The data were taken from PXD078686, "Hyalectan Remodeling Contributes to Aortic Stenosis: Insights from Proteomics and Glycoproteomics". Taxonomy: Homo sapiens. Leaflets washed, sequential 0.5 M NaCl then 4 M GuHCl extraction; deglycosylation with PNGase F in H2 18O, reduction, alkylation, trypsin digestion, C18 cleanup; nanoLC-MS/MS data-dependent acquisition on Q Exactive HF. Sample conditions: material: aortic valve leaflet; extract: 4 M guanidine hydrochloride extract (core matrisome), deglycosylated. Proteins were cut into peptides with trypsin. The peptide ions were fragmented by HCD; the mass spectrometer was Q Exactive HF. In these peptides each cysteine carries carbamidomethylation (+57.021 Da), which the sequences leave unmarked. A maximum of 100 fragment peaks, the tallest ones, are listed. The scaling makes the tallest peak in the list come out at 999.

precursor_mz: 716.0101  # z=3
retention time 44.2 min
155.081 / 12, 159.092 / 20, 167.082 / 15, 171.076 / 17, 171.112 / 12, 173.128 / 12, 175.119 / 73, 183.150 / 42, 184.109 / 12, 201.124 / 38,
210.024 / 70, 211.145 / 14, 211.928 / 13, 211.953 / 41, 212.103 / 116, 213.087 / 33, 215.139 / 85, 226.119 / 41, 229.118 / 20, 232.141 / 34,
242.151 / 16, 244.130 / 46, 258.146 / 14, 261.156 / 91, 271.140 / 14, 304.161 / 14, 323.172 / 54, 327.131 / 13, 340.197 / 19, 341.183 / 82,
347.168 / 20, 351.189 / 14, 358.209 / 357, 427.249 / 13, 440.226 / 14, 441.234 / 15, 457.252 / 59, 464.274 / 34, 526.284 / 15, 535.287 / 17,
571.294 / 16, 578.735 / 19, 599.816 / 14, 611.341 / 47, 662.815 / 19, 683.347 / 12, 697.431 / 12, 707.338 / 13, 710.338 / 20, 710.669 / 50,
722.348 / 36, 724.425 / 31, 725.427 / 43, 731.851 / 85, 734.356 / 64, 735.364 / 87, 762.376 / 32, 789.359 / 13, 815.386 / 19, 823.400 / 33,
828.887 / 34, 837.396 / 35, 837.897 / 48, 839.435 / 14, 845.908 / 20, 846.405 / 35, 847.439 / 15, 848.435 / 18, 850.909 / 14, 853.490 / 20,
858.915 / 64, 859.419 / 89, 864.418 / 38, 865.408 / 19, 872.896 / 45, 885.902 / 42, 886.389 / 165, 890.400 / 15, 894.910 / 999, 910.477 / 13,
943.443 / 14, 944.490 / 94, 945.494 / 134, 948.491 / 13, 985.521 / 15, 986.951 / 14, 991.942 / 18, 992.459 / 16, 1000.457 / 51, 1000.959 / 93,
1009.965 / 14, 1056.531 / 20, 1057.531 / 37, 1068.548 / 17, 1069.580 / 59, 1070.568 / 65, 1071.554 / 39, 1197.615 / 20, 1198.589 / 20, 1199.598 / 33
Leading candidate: NPDRELRPWCFTTDPNK, probability 0.99
Chemical formula: C93H140N28O29S | Monoisotopic mass: 2145.0062 Da | Mass error: +1.1 ppm | Share of listed intensity explained: 49% | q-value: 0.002 | Protein match: Plasminogen (PLG, P00747) | Organism: Homo sapiens | Residues the ladder does not order: N1-P2, R4-R7, P8-C10, F11-T13
What each peak is: 894.91 b14^2+, 358.21 y3, 886.39 b14-NH3^2+, 212.10 b2, 1000.96 b16^2+ isotope, 261.16 y2, 341.18 y3-NH3, 1000.46 b16^2+, 837.90 b13^2+ isotope, 244.13 y2-NH3, 885.90 b14-H2O^2+, 837.40 b13^2+, 828.89 b13-NH3^2+, 823.40 y13-H2O^2+, 213.09 int PD, 159.09 W immonium, 710.34 precursor-NH3^3+, 340.20 y3-H2O, 662.82 b10^2+, 991.94 b16-NH3^2+, 441.23 b7^2+, 943.44 b15^2+, 327.13 b3, 184.11 a2